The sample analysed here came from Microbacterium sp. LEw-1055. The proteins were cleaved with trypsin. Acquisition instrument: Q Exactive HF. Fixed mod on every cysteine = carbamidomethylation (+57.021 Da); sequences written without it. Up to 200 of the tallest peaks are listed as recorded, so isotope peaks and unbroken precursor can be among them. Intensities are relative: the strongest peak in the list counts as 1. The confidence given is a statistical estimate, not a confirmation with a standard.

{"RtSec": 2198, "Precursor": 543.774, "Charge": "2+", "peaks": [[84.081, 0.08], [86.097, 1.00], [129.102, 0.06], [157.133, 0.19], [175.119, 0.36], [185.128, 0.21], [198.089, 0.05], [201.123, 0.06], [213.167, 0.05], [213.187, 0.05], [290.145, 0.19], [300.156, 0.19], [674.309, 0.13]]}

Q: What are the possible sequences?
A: IADIATPDDR
How sure: very strong

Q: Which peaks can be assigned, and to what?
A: 86.097 immonium L/I | 175.119 y1 | 185.128 b2 | 157.133 a2 | 290.145 y2 | 300.156 b3 | 674.309 y6

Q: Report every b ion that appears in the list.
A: b2 and b3.